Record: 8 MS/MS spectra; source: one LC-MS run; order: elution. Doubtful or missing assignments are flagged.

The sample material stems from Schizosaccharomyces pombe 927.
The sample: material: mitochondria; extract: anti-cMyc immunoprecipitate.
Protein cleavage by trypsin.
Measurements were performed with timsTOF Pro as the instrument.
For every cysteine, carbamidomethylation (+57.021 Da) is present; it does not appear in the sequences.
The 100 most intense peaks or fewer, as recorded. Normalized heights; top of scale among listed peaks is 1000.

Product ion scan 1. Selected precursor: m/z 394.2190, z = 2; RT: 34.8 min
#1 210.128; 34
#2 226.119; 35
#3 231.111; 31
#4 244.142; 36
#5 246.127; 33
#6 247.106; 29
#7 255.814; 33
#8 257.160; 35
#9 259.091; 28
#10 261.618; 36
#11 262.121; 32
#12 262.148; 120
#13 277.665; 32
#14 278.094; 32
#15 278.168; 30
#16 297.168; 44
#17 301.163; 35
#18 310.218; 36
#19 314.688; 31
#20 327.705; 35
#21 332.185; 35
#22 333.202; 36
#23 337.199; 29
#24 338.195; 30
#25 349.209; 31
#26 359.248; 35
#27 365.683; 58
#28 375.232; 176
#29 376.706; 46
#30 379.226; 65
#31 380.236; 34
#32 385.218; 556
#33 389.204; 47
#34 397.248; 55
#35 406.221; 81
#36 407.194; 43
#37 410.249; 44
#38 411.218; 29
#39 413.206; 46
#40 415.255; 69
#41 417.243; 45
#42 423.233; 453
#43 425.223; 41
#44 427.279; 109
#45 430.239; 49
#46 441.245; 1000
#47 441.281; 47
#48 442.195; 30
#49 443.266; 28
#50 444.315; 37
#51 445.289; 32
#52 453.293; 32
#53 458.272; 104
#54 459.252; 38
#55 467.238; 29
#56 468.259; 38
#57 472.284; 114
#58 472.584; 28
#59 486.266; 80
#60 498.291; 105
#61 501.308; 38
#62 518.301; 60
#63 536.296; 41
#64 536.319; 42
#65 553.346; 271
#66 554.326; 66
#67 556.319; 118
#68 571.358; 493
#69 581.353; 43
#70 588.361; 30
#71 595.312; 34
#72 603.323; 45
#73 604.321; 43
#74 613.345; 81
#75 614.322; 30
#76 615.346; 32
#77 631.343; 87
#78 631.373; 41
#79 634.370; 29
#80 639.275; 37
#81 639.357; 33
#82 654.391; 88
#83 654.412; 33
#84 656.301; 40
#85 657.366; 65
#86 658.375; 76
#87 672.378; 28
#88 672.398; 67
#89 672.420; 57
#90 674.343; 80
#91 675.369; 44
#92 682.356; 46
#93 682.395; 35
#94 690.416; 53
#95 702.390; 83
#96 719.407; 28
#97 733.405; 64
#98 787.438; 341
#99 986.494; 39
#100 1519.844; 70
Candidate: no reliable match
Precursor neutral mass: 786.423 Da

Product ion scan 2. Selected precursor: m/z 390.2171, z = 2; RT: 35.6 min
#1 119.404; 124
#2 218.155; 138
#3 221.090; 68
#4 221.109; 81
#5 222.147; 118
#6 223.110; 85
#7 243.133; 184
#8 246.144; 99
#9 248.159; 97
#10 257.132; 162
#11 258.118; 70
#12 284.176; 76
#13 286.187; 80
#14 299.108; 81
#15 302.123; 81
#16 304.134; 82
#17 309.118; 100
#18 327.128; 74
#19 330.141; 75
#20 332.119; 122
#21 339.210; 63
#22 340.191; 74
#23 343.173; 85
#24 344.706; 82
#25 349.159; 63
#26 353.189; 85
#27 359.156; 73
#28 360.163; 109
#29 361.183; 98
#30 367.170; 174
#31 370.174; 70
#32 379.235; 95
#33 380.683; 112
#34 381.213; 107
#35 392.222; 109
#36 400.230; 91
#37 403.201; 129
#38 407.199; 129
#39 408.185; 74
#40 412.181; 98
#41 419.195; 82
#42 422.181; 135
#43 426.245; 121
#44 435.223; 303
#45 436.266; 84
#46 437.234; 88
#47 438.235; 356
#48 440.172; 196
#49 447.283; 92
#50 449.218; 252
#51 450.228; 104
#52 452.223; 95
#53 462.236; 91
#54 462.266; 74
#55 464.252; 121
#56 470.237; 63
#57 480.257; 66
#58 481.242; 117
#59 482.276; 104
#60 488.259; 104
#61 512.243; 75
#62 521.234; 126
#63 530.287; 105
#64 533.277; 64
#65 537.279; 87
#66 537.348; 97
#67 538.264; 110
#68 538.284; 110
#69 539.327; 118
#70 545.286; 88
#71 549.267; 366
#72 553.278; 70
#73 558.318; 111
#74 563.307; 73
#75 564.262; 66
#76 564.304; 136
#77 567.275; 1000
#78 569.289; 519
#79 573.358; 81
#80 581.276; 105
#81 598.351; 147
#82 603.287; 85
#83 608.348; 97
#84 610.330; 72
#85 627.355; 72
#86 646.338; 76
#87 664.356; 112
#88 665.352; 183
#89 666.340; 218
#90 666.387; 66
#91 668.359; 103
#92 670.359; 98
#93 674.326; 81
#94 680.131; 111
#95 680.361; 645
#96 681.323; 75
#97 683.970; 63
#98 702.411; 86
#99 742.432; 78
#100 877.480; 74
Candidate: VLEGYAK
Match probability: 0.80
Close rivals: anything else 0.20
Precursor neutral mass: 778.420 Da
Fragment assignments: y3 381.213, y4 438.235, y5-H2O 549.267, y5 567.275, y6 680.361

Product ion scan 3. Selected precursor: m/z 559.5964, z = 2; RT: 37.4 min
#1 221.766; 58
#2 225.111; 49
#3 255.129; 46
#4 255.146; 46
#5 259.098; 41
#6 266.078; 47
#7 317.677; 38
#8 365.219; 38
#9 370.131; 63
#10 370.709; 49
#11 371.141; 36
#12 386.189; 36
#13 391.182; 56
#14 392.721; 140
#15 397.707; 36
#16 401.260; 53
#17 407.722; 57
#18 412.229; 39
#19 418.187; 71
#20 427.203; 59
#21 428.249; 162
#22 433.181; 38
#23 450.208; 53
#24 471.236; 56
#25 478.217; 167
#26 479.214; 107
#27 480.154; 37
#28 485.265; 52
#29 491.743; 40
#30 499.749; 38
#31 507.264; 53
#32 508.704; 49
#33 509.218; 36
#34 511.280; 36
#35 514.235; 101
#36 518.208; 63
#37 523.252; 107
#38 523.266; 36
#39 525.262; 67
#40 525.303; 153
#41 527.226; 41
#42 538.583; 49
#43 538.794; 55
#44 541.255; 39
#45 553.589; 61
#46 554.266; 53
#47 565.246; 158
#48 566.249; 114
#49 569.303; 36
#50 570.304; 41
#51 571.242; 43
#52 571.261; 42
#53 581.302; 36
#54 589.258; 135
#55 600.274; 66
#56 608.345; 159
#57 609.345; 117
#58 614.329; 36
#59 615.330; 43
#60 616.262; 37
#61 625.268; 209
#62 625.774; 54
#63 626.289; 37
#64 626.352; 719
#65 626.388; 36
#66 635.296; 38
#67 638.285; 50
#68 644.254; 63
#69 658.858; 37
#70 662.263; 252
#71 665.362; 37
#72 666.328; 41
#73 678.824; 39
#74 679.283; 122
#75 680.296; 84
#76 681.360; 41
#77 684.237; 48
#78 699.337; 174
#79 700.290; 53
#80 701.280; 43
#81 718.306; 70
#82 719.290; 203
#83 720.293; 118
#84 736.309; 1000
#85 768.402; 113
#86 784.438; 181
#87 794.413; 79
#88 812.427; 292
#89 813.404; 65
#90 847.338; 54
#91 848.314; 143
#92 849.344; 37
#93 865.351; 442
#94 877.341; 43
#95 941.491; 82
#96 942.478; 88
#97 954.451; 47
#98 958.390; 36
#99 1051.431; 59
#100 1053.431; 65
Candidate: unknown
Precursor neutral mass: 1117.178 Da

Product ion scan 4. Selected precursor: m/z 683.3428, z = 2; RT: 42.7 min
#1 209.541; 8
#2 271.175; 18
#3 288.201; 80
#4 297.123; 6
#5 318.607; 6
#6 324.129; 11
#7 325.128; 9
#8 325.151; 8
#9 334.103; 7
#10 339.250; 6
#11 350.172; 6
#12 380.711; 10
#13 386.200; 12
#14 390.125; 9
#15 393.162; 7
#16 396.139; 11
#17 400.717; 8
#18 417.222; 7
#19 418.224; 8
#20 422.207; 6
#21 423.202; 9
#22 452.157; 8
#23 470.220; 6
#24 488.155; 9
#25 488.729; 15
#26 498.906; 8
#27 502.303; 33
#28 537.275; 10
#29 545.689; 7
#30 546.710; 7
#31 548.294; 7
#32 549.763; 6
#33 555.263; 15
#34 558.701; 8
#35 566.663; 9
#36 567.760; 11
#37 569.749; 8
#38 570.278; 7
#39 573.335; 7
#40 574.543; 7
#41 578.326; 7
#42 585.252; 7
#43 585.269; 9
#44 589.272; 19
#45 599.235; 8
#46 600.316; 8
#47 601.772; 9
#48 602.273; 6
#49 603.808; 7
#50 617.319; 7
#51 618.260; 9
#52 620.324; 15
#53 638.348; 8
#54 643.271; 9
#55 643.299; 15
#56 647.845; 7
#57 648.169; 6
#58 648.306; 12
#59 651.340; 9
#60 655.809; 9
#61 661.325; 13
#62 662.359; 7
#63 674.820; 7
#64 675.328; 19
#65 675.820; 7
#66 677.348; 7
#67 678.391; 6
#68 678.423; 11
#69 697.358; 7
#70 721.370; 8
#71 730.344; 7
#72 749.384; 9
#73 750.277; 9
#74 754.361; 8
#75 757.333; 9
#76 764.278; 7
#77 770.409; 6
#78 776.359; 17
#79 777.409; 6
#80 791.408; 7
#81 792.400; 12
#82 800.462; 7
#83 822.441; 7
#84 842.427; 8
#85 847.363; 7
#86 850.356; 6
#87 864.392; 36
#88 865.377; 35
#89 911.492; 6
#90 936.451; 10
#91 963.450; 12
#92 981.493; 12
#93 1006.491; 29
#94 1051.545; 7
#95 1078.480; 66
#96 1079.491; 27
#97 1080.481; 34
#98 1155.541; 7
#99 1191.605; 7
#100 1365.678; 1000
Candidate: unassigned
Precursor neutral mass: 1364.671 Da

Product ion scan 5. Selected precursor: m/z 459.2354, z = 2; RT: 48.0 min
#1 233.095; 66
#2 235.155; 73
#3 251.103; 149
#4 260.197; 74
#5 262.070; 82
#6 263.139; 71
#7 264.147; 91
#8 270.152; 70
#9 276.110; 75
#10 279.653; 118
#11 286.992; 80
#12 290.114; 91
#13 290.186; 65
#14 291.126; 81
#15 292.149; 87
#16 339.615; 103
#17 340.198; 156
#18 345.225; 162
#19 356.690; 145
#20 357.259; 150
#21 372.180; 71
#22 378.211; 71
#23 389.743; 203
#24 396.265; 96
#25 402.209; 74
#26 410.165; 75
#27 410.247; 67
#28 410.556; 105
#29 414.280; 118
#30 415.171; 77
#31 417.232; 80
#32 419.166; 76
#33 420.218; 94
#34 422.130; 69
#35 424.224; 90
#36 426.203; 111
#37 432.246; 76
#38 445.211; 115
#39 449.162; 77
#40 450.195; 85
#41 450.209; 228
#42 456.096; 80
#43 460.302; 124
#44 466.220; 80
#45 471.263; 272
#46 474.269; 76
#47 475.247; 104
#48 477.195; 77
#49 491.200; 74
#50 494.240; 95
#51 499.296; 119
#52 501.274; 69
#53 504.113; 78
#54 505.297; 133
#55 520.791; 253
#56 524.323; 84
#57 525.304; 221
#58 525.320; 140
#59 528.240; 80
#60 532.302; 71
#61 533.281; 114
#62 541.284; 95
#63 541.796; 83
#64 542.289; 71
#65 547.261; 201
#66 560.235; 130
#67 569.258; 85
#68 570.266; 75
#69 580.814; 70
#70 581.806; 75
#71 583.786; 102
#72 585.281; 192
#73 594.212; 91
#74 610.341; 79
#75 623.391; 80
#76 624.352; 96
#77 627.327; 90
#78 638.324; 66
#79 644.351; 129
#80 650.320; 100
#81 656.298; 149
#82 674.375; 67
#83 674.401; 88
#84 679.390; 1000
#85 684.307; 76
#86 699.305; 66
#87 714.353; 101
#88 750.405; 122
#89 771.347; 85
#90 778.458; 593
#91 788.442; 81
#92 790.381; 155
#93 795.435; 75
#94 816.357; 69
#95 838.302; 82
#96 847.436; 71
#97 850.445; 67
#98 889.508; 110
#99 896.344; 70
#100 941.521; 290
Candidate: no reliable match
Precursor neutral mass: 916.456 Da

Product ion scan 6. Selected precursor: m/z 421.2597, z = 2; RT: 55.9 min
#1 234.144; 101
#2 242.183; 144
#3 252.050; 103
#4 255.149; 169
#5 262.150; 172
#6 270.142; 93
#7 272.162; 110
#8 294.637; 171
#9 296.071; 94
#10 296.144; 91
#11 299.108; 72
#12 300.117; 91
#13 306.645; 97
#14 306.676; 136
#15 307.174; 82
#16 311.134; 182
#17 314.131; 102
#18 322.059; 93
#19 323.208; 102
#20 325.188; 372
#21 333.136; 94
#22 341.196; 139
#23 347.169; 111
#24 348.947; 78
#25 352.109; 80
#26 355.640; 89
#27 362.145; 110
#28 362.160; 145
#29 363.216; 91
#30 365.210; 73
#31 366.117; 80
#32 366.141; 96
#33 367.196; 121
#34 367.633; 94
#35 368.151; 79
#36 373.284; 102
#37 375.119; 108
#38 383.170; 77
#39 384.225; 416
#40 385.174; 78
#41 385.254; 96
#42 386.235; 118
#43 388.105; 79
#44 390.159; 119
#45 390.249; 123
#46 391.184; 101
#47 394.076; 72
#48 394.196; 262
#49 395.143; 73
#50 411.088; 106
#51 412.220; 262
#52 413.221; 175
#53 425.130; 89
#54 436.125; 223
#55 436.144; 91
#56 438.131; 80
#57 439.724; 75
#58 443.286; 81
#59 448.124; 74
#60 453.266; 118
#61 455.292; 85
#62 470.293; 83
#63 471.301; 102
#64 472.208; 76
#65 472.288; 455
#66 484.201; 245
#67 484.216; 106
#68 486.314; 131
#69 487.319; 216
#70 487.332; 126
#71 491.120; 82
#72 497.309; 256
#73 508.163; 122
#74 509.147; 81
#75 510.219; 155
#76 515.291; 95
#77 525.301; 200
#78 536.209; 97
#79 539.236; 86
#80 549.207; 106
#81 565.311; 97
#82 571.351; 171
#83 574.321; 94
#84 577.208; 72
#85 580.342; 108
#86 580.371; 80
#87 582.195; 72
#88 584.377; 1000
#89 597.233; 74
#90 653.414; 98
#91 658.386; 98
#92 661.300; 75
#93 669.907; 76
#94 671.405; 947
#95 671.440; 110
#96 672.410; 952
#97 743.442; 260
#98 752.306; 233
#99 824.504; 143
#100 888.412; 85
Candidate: GLSPNLLK
Match probability: 0.75
Close rivals: anything else 0.25
Precursor neutral mass: 840.505 Da
Fragment assignments: y3 373.284, y4-NH3 470.293, y4 487.319, y5 584.377, y6 671.405

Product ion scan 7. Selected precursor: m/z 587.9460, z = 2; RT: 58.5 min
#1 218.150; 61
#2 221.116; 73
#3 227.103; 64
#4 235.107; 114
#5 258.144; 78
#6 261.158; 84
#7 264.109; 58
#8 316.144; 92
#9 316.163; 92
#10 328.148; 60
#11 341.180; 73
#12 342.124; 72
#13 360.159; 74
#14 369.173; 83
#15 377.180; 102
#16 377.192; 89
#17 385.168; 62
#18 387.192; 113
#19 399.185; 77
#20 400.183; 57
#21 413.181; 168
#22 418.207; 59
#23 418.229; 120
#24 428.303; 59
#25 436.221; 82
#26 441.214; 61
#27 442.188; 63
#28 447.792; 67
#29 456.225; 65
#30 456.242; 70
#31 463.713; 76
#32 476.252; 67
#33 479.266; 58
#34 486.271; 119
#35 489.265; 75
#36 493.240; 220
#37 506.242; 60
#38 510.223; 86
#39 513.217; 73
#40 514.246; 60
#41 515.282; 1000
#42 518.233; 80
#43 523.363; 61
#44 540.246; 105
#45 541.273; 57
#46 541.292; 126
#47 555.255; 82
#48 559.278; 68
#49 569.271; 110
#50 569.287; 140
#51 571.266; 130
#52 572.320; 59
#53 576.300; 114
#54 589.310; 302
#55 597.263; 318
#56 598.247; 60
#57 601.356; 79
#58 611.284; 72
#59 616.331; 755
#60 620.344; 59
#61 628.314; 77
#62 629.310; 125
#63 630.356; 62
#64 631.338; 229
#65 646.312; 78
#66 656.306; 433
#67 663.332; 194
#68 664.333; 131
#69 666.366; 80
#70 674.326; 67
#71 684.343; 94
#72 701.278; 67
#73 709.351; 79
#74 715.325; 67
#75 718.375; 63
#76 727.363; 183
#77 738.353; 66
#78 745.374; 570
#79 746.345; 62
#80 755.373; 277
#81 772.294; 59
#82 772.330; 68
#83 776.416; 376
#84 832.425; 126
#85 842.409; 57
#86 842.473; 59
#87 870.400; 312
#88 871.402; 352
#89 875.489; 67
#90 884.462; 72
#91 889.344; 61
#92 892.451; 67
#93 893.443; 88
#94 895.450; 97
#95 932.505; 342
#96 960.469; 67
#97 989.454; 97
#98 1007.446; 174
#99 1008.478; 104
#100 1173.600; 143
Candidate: not identified
Precursor neutral mass: 1173.877 Da
Several fragments fit a peptide of similar m/z: LEGVISSLDNK [z=2] - y2 261.158, y4 489.265, y5 576.300, y6 663.332, y7 776.416, y8 875.489, y9 932.505

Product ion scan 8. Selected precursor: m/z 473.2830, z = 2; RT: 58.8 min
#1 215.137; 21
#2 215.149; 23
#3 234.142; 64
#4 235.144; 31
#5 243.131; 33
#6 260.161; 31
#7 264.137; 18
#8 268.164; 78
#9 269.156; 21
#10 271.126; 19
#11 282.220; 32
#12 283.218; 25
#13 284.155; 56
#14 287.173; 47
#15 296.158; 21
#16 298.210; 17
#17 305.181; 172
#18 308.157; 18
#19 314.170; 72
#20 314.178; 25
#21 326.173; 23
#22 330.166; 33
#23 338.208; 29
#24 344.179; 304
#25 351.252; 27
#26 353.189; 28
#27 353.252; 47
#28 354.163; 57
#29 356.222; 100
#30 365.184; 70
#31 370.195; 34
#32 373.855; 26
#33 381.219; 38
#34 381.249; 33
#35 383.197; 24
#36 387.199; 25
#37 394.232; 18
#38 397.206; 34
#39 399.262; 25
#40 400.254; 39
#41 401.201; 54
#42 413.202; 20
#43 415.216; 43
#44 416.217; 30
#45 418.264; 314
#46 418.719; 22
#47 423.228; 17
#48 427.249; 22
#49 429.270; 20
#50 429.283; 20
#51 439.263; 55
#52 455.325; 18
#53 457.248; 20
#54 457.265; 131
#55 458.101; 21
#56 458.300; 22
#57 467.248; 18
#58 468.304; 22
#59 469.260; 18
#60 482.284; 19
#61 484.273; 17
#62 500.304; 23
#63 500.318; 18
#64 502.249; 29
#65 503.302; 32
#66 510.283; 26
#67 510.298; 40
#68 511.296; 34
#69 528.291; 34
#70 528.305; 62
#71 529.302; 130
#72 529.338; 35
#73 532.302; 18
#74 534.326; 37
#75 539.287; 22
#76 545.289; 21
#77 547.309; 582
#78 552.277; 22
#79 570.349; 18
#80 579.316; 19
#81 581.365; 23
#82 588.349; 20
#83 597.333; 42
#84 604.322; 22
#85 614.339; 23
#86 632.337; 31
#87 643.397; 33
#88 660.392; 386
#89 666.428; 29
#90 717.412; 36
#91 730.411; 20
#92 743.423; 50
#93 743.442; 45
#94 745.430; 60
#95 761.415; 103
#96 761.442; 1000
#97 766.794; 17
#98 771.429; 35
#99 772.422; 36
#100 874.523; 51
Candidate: LATLELSAK
Match probability: 0.40
Close rivals: LATLLESAK 0.15; anything else 0.45
Precursor neutral mass: 944.551 Da
Fragment assignments (best match): int(TL) 215.137, b3-H2O 268.164, y3-H2O 287.173, y3 305.181, int(TLE-H2O) 326.173, int(ELS) 330.166, int(TLE) 344.179, y7++ 381.219, b4-H2O 381.249, b4 399.262, y4-H2O 400.254, int(ELSA) 401.201, int(ATLE) 415.216, y4 418.264, int(TLEL) 457.265, a5 500.304, b5-H2O 510.298, b5 528.305, y5-H2O 529.302, y5 547.309, y6 660.392, y7-H2O 743.423, y7 761.442